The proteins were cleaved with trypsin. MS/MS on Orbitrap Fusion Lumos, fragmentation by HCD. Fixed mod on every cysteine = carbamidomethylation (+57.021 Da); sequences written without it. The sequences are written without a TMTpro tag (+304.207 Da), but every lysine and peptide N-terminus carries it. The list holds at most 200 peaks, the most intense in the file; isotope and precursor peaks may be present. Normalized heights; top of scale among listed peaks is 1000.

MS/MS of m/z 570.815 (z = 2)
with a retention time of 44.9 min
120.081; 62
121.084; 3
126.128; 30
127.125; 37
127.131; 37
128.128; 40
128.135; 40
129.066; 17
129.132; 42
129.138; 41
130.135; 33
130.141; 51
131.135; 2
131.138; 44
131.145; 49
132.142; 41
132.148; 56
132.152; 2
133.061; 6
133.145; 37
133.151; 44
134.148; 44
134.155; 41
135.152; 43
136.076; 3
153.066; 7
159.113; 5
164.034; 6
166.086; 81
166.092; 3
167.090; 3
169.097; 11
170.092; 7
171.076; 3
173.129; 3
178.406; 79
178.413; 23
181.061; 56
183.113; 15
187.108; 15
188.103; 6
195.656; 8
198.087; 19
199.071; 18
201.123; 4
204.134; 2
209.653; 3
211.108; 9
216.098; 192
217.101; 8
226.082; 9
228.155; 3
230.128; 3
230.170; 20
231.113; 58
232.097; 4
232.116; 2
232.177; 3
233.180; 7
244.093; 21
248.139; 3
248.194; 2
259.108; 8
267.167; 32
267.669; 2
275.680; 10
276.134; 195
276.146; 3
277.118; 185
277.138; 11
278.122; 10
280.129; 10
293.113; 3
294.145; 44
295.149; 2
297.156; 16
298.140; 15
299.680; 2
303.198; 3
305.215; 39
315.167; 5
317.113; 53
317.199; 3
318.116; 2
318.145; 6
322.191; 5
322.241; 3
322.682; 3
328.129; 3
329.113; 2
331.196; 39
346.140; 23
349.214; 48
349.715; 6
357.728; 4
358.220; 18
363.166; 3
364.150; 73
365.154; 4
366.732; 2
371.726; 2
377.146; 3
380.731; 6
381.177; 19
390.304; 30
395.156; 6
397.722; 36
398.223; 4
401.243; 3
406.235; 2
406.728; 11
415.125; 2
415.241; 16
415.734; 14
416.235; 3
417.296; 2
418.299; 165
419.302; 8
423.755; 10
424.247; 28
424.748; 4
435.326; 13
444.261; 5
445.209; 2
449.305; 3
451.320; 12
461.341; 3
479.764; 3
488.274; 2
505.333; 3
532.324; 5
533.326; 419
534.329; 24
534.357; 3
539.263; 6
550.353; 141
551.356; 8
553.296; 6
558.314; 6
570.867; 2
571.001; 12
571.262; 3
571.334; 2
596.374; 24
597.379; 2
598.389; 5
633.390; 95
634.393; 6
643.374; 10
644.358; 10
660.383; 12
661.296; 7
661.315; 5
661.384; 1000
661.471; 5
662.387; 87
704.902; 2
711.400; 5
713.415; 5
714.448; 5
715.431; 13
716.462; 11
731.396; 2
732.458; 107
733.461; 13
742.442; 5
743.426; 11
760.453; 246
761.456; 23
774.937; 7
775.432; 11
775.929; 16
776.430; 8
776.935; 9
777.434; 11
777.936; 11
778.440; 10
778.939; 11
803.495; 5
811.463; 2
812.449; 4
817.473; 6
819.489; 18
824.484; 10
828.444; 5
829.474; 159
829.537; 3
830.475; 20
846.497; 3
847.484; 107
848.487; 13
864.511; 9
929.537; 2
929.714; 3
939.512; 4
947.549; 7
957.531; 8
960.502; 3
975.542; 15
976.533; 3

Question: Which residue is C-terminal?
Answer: Phenylalanine [F].

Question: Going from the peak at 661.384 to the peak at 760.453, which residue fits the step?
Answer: A difference of 99.069 is observed; it matches valine (V), residue mass 99.068.

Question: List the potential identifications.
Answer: LDQVSQF (very high)

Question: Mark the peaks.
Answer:
* 166.086 = y1+
* 294.145 = y2+
* 381.177 = y3+
* 418.299 = b1+
* 533.326 = b2+
* 661.384 = b3+
* 760.453 = b4+
* 847.484 = b5+
* 975.542 = b6+
* 276.134 = y2-H2O+
* 277.118 = y2-NH3+
* 363.166 = y3-H2O+
* 364.150 = y3-NH3+
* 643.374 = b3-H2O+
* 644.358 = b3-NH3+
* 742.442 = b4-H2O+
* 743.426 = b4-NH3+
* 829.474 = b5-H2O+
* 957.531 = b6-H2O+
* 390.304 = a1+
* 505.333 = a2+
* 633.390 = a3+
* 732.458 = a4+
* 819.489 = a5+
* 947.549 = a6+
* 159.113 = internal VS-CO
* 169.097 = internal VS-H2O
* 187.108 = internal VS
* 188.103 = internal SQ-CO
* 198.087 = internal SQ-H2O
* 216.098 = internal SQ
* 244.093 = internal DQ
* 297.156 = internal QVS-H2O
* 315.167 = internal QVS
* 120.081 = immonium F
* 305.215 = tag ion
* 126.128 = reporter
* 127.125 = reporter
* 127.131 = reporter
* 128.128 = reporter
* 128.135 = reporter
* 129.132 = reporter
* 129.138 = reporter
* 130.135 = reporter
* 130.141 = reporter
* 131.135 = reporter
* 131.138 = reporter
* 131.145 = reporter
* 132.142 = reporter
* 132.148 = reporter
* 132.152 = reporter
* 133.145 = reporter
* 133.151 = reporter
* 134.148 = reporter
* 134.155 = reporter
* 135.152 = reporter
* 121.084 = immonium F 13C
* 167.090 = y1+ 13C
* 217.101 = internal SQ 13C
* 277.138 = y2-H2O+ 13C
* 278.122 = y2-NH3+ 13C
* 295.149 = y2+ 13C
* 365.154 = y3-NH3+ 13C
* 419.302 = b1+ 13C
* 534.329 = b2+ 13C
* 634.393 = a3+ 13C
* 662.387 = b3+ 13C
* 733.461 = a4+ 13C
* 761.456 = b4+ 13C
* 830.475 = b5-H2O+ 13C
* 848.487 = b5+ 13C